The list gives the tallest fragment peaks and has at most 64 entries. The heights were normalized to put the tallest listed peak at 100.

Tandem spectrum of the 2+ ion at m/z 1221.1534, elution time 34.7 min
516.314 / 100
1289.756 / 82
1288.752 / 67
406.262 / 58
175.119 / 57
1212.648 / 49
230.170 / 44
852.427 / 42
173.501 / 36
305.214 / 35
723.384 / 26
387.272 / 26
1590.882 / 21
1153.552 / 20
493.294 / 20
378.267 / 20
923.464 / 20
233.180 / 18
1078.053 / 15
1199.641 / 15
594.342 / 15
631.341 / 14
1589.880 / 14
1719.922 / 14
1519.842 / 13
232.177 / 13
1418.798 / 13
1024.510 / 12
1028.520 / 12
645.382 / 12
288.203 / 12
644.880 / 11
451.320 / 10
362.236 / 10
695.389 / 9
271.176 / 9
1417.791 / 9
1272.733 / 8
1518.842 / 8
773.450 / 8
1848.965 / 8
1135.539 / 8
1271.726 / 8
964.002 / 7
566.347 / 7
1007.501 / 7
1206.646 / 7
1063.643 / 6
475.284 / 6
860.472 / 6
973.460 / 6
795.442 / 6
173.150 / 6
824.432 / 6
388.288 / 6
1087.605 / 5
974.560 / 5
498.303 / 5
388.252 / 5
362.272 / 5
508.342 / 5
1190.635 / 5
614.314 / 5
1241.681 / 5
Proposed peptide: [+304.2071]-TSTEEATEPQK[+304.2071]DEVLR, 0.99
Mods: a TMTpro tag on the N-terminus and a TMTpro tag on K11 | Chemical formula: C91[13C]14H175N23[15N]4O38 | Share of listed intensity explained: 76% | Backbone bonds with an ion: 14 of 15 | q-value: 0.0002 | Precursor neutral mass: 2440.292 Da | Stretches of unproven order: P9-Q10
Ions assigned: y1 175.119, y2-NH3 271.176, y2 288.203, intact tag 305.214, a1 378.267, y3 387.272, b1 406.262, b2-H2O 475.284, b2 493.294, y4-H2O 498.303, y4 516.314, a3 566.347, b3 594.342, y5-NH3 614.314, y5 631.341, y8^2+ 644.880, y8^2+ isotope 645.382, a4 695.389, b4 723.384, internal PQK[+304.2071]D 773.450, y11^2+ 795.442, a5 824.432, b5 852.427, b6 923.464, b7 1024.510, y6 1063.643, b8-H2O 1135.539, b8 1153.552, parent-NH3^2+ 1212.648, y8-NH3 1271.726, y8-NH3 isotope 1272.733, y8 1288.752, y8 isotope 1289.756, y9 1417.791, y9 isotope 1418.798, y10 1518.842, y10 isotope 1519.842, y11 1589.880, y11 isotope 1590.882

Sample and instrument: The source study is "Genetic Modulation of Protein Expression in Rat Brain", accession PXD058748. Material from Rattus norvegicus was analysed. Recorded for this sample: material: whole brain. Protease for the digest: trypsin. Setup: Orbitrap Fusion, HCD.